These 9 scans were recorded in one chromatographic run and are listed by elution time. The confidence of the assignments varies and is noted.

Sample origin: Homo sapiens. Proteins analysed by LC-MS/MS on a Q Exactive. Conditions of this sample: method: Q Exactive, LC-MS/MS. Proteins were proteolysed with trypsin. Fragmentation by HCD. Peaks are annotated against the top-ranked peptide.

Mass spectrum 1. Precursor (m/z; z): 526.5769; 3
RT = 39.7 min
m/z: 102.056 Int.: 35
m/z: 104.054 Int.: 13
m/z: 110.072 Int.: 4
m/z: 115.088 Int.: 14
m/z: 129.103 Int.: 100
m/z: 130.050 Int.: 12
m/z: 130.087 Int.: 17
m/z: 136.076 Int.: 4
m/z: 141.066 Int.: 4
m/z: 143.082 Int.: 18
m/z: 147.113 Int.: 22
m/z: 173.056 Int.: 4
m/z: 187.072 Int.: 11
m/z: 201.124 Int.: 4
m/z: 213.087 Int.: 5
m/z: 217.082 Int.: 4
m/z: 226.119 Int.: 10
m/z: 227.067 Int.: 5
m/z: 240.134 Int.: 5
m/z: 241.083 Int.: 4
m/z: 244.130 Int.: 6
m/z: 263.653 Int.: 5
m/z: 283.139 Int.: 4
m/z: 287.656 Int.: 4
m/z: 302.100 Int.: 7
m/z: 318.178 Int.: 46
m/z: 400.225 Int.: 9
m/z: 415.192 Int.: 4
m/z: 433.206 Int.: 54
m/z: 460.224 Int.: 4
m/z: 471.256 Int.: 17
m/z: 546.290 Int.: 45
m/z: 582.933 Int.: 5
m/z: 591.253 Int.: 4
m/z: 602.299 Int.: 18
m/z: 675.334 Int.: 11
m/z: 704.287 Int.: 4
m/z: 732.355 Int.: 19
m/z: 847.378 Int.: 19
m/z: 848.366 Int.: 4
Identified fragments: 102.056 (imm(E)); 104.054 (imm(M)); 115.088 (a(2)); 129.103 (y(1)-H2O); 130.087 (y(1)-NH3); 143.082 (b(2)); 147.113 (y(1)); 173.056 (int. DG); 187.072 (int. GE); 244.130 (y(2)-NH3); 302.100 (int. EDG); 318.178 (y(3)); 400.225 (b(4)); 415.192 (y(4)-H2O); 433.206 (y(4)); 460.224 (int. KEAM); 471.256 (b(5)); 546.290 (y(5)); 602.299 (b(6)); 675.334 (y(6)); 732.355 (y(7)); 847.378 (y(8))
Suggested sequence: AAKEAMEDGEIDGNK
Posterior probability: 99%
Chemical formula: C63H104N18O27S
Calculated monoisotopic mass: 1576.7039 Da
Explained intensity: 84%
Taxon: Homo sapiens
Precursor neutral mass: 1576.709 Da

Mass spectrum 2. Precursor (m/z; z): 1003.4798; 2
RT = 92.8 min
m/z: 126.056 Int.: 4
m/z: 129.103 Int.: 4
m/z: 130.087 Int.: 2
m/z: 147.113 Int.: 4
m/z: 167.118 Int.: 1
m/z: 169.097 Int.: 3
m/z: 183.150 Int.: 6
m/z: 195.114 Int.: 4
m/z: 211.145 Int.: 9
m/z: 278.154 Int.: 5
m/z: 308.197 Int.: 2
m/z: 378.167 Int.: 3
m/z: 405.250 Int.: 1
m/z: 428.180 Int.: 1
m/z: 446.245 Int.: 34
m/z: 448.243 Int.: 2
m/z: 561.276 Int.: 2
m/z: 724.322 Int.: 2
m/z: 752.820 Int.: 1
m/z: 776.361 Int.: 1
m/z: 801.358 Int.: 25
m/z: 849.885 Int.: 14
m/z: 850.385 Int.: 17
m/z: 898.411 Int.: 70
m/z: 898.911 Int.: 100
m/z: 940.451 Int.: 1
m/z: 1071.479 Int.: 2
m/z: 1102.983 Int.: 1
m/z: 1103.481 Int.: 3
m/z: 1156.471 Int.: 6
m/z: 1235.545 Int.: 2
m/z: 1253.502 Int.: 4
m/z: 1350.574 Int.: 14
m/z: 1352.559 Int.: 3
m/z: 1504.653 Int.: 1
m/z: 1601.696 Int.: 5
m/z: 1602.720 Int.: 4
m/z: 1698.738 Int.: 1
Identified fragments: 129.103 (y(1)-H2O); 130.087 (y(1)-NH3); 147.113 (y(1)); 167.118 (int. PP-CO); 169.097 (int. PA); 183.150 (a(2)); 195.114 (int. PP); 211.145 (b(2)); 278.154 (y(2)); 308.197 (b(3)); 405.250 (b(4)); 446.245 (y(4)); 561.276 (y(5)); 752.820 (y(13)++); 801.358 (y(14)++); 849.885 (y(15)++); 850.385 (y(15)++ isotope); 898.411 (y(16)++); 898.911 (y(16)++ isotope); 1504.653 (y(13)); 1601.696 (y(14)); 1698.738 (y(15))
Suggested sequence: PLPPPPTQTEEEEDPAMK
Posterior probability: 90%
Chemical formula: C87H136N20O32S
Calculated monoisotopic mass: 2004.9350 Da
Explained intensity: 85%
Taxon: Homo sapiens
Precursor neutral mass: 2004.945 Da

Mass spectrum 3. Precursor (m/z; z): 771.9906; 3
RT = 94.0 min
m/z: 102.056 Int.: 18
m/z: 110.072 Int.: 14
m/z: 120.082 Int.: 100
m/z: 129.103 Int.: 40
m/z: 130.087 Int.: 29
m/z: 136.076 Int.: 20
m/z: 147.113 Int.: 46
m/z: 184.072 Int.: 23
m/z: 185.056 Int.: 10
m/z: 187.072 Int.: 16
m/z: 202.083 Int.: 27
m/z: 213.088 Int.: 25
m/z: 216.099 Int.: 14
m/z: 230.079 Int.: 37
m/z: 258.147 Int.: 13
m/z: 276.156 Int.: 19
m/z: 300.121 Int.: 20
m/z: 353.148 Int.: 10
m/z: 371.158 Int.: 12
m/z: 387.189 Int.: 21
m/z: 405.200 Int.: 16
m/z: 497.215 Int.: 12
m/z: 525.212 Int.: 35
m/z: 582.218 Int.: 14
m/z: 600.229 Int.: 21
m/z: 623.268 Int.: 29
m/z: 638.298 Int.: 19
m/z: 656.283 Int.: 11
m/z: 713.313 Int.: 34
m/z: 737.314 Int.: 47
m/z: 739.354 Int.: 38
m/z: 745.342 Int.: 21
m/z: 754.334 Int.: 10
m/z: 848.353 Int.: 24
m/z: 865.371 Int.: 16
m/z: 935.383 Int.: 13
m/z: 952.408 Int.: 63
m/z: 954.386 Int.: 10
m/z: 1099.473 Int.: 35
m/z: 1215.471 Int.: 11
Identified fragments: 102.056 (imm(E)); 120.082 (imm(F)); 129.103 (y(1)-H2O); 130.087 (y(1)-NH3); 147.113 (y(1)); 187.072 (int. GE); 202.083 (a(2)); 213.088 (int. DP); 216.099 (int. SQ); 230.079 (b(2)); 258.147 (y(2)-H2O); 276.156 (y(2)); 300.121 (int. PDS); 371.158 (int. PDSA); 387.189 (y(3)-H2O); 405.200 (y(3)); 582.218 (b(6)-H2O); 600.229 (b(6)); 623.268 (y(5)); 713.313 (b(7)); 737.314 (y(6)); 848.353 (y(7)-NH3); 865.371 (y(7)); 935.383 (y(8)-NH3); 952.408 (y(8)); 1099.473 (y(9)); 1215.471 (b(13))
Suggested sequence: NDPDSALGN(deam)GSGEFSQNSMEEK
Posterior probability: 99%
Chemical formula: C92H140N26O42S
Calculated monoisotopic mass: 2312.9339 Da
Explained intensity: 77%
Taxon: Homo sapiens
Precursor neutral mass: 2312.950 Da

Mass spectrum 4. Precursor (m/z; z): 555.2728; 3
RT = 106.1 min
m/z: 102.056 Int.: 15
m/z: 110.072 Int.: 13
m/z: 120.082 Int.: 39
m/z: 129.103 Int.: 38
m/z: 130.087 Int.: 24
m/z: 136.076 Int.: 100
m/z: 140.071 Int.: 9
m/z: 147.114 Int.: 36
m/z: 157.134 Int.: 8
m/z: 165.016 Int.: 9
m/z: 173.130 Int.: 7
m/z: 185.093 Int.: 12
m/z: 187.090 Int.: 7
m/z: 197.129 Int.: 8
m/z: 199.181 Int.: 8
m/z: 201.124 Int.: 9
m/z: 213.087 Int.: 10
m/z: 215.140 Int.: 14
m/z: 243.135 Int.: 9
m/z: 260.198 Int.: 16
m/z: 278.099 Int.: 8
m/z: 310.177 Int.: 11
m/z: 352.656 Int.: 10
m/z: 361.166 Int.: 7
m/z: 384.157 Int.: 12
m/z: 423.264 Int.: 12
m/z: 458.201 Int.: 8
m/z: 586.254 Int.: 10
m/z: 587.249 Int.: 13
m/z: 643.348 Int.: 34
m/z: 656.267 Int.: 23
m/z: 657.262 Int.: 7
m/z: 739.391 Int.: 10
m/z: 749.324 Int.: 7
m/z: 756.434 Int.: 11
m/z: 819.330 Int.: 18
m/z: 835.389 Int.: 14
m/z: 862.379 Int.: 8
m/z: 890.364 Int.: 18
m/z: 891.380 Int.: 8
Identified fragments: 102.056 (a(1)); 129.103 (y(1)-H2O); 130.087 (y(1)-NH3); 136.076 (imm(Y)); 147.114 (y(1)); 213.087 (b(2)-H2O); 260.198 (y(2)); 384.157 (int. GYY); 423.264 (y(3)); 643.348 (y(5)); 656.267 (b(6)-H2O); 756.434 (y(6)); 819.330 (b(7)-H2O); 890.364 (b(8)-H2O)
Suggested sequence: ETGDRN(deam)YAIGYYLK
Posterior probability: 90%
Chemical formula: C75H110N18O25
Calculated monoisotopic mass: 1662.7890 Da
Explained intensity: 57%
Taxon: Homo sapiens
Precursor neutral mass: 1662.797 Da

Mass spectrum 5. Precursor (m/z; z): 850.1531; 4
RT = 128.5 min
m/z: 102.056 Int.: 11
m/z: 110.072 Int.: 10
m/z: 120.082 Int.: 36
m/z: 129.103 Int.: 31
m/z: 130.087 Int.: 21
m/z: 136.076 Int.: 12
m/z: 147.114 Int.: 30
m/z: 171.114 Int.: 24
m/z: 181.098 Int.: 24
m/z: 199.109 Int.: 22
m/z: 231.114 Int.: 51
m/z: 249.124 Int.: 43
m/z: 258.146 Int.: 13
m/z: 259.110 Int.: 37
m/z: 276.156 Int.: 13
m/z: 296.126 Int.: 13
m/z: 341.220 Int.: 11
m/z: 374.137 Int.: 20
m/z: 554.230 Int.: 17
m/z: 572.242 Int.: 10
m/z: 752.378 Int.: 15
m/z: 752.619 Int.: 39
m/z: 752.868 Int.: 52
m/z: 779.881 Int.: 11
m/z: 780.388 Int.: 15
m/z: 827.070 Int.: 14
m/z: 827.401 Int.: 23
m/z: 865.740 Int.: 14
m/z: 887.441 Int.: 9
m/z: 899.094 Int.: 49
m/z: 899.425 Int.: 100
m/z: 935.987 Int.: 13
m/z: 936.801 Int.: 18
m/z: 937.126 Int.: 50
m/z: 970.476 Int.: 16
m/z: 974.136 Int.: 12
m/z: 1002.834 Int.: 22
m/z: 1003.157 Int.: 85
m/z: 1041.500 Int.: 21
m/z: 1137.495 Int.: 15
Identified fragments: 102.056 (a(1)); 120.082 (imm(F)); 129.103 (y(1)-H2O); 130.087 (y(1)-NH3); 147.114 (y(1)); 231.114 (y(4)-NH3++); 249.124 (a(2)); 258.146 (y(2)-H2O); 259.110 (b(2)-H2O); 276.156 (y(2)); 374.137 (b(3)-H2O); 572.242 (b(5)-H2O); 827.070 (y(22)+++); 827.401 (y(22)+++ isotope); 899.094 (y(24)+++); 899.425 (y(24)+++ isotope); 936.801 (y(25)+++); 970.476 (y(26)+++); 974.136 (b(26)+++); 1002.834 (y(27)+++); 1041.500 (b(28)+++); 1137.495 (y(10))
Suggested sequence: EFDPTITDASLSLPSRRMQN(deam)DTAENETTEK
Posterior probability: 35%
Alternatives: EFDPTITDASLSLPSRRMQ(deam)NDTAENETTEK 15%; EFDPTITDASLSLPSRRMQNDTAEN(deam)ETTEK 5%
Precursor neutral mass: 3396.583 Da

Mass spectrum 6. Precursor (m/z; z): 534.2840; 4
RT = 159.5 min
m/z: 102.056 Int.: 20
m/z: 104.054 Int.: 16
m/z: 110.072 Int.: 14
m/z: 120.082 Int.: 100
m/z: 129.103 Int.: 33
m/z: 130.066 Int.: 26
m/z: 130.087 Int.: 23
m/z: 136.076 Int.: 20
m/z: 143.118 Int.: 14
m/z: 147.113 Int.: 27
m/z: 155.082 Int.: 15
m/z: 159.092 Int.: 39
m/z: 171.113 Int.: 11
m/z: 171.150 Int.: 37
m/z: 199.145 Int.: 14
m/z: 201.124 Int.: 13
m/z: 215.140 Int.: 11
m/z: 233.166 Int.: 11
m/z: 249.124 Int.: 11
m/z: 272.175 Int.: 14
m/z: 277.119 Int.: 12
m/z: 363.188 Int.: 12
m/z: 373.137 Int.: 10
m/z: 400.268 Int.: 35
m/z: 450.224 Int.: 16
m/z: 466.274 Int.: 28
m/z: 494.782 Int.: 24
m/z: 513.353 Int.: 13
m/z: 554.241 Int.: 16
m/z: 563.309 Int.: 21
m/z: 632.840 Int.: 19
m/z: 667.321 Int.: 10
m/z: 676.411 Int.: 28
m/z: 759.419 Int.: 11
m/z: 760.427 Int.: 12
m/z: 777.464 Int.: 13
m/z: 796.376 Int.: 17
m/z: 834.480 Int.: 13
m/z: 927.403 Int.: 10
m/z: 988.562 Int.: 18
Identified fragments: 102.056 (imm(E)); 120.082 (imm(F)); 129.103 (y(1)-H2O); 130.087 (y(1)-NH3); 136.076 (imm(Y)); 143.118 (int. VA-CO); 147.113 (y(1)); 155.082 (int. GP); 159.092 (imm(W)); 171.113 (int. VA); 171.150 (a(2)); 199.145 (b(2)); 249.124 (int. FE-CO); 277.119 (int. FE); 373.137 (int. AGDE); 400.268 (y(3)); 466.274 (y(8)++); 494.782 (y(9)++); 513.353 (y(4)); 632.840 (y(11)++); 676.411 (y(5)); 760.427 (y(6)-NH3); 777.464 (y(6)); 834.480 (y(7)); 988.562 (y(9))
Suggested sequence: VVAGDEWLFEGPGTYIPRK
Posterior probability: 99%
Chemical formula: C100H148N24O28
Calculated monoisotopic mass: 2133.0895 Da
Explained intensity: 73%
Taxon: Homo sapiens
Precursor neutral mass: 2133.107 Da

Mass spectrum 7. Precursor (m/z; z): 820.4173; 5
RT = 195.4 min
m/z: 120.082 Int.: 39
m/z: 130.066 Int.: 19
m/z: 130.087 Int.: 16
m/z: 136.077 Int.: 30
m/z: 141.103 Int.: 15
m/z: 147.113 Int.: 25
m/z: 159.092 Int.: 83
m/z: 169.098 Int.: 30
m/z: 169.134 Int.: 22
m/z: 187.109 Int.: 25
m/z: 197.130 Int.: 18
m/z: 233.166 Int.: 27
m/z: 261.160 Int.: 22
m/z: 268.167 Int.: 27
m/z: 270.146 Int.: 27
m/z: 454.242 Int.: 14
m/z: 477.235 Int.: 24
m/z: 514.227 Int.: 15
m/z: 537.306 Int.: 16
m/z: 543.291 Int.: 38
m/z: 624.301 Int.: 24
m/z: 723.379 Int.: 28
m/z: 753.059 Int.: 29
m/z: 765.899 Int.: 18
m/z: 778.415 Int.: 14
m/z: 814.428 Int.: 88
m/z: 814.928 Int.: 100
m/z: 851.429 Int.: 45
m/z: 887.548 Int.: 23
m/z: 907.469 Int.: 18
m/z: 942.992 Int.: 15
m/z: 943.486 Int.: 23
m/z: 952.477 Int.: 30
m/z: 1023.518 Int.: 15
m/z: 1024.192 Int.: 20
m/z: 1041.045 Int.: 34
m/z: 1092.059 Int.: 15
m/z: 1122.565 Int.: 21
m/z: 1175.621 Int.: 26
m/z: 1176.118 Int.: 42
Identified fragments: 120.082 (imm(F)); 130.087 (y(1)-NH3); 141.103 (int. PA-CO); 147.113 (y(1)); 159.092 (imm(W)); 169.098 (int. PA); 169.134 (int. VP-CO); 197.130 (int. VP); 233.166 (a(2)); 261.160 (b(2)); 268.167 (int. VPA); 270.146 (int. PAT); 537.306 (int. PATPVA); 543.291 (y(15)+++); 765.899 (y(14)++); 814.428 (y(15)++); 814.928 (y(15)++ isotope); 887.548 (y(8)); 907.469 (y(16)++); 942.992 (y(17)++); 943.486 (y(17)++ isotope); 1041.045 (y(19)++); 1175.621 (y(22)++); 1176.118 (y(22)++ isotope)
Suggested sequence: LFATEATSDWLNANNVPATPVAWPSQEGQNPSLSSIRK with an M+1 precursor
Posterior probability: 30%
Alternatives: LFATEATSDWLNAN(deam)NVPATPVAWPSQEGQNPSLSSIRK 10%; LFATEATSDWLNANN(deam)VPATPVAWPSQEGQNPSLSSIRK 10%; LFATEATSDWLN(deam)ANNVPATPVAWPSQEGQNPSLSSIRK 10%
Precursor neutral mass: 4097.050 Da (M+1 peak)

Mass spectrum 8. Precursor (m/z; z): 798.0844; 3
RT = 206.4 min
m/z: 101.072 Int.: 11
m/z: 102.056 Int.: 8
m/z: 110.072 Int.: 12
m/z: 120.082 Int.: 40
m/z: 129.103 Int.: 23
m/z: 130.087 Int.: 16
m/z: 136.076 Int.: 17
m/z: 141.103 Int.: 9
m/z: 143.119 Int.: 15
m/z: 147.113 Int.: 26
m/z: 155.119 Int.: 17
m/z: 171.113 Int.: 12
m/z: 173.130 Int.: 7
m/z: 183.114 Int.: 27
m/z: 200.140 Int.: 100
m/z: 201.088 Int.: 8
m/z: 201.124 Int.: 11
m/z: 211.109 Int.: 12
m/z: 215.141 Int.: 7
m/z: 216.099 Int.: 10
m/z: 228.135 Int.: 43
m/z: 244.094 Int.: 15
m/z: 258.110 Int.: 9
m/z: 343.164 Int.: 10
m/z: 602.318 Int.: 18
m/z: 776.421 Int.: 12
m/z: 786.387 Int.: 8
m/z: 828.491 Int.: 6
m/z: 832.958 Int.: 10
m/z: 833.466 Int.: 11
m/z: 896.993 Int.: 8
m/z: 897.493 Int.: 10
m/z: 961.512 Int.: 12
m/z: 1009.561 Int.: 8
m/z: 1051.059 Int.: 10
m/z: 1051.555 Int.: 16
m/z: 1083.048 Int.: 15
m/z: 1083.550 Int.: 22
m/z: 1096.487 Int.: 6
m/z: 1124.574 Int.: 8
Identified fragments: 101.072 (imm(Q)); 102.056 (imm(E)); 120.082 (imm(F)); 129.103 (y(1)-H2O); 130.087 (y(1)-NH3); 147.113 (y(1)); 173.130 (int. LS-CO); 183.114 (int. LS-H2O); 200.140 (a(2)); 201.124 (int. LS); 211.109 (b(2)-NH3); 216.099 (int. SQ); 228.135 (b(2)); 244.094 (int. DQ); 258.110 (int. QE); 343.164 (b(3)); 776.421 (y(13)++); 832.958 (y(14)++); 833.466 (y(14)++ isotope); 896.993 (y(15)++); 897.493 (y(15)++ isotope); 961.512 (y(16)++); 1009.561 (y(8)); 1051.059 (y(18)-CH4SO++); 1051.555 (y(18)-CH4SO++ isotope); 1083.048 (y(18)++); 1083.550 (y(18)++ isotope); 1124.574 (y(9))
Suggested sequence: NLDQEQLSQVLDAM(ox)FERIVK
Posterior probability: 90%
Chemical formula: C103H170N28O35S
Calculated monoisotopic mass: 2391.2104 Da
Explained intensity: 79%
Taxon: Homo sapiens
Precursor neutral mass: 2391.231 Da

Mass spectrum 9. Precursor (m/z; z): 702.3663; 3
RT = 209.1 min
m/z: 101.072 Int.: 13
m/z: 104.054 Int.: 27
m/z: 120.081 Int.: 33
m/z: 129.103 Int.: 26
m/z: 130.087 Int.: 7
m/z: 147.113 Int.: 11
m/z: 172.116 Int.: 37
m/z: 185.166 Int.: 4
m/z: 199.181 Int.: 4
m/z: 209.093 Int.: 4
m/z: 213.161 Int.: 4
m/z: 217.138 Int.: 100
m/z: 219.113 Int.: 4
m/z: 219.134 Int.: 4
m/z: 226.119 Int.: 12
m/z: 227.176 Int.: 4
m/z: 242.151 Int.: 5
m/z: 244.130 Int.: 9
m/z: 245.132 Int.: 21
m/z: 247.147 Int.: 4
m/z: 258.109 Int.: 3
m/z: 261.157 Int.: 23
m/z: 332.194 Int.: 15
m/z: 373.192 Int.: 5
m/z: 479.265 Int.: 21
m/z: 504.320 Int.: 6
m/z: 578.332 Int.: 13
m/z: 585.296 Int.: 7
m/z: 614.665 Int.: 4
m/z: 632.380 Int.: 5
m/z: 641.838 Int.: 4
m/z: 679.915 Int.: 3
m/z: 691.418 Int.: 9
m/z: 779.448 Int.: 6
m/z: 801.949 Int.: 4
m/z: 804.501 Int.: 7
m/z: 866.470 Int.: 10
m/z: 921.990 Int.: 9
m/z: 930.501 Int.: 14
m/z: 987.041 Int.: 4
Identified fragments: 101.072 (imm(Q)); 104.054 (imm(M)); 120.081 (imm(F)); 129.103 (y(1)-H2O); 130.087 (y(1)-NH3); 147.113 (y(1)); 185.166 (int. VL-CO); 199.181 (int. LL-CO); 213.161 (int. VL); 217.138 (a(2)); 219.113 (int. FA); 227.176 (int. LL); 242.151 (int. LQ); 244.130 (y(2)-NH3); 245.132 (b(2)); 247.147 (int. VF); 258.109 (int. QE); 261.157 (y(2)); 332.194 (y(3)); 373.192 (b(3)); 479.265 (y(4)); 578.332 (y(5)); 679.915 (y(12)++); 691.418 (y(6)); 801.949 (y(14)++); 804.501 (y(7)); 866.470 (y(15)++); 921.990 (y(16)-NH3++); 930.501 (y(16)++); 987.041 (y(17)++)
Suggested sequence: MLQEDELRDAVLLVFANK with an M+1 precursor
Posterior probability: 90%
Chemical formula: C93H154N24O29S
Calculated monoisotopic mass: 2103.1034 Da
Explained intensity: 83%
Taxon: Homo sapiens
Precursor neutral mass: 2104.077 Da (M+1 peak)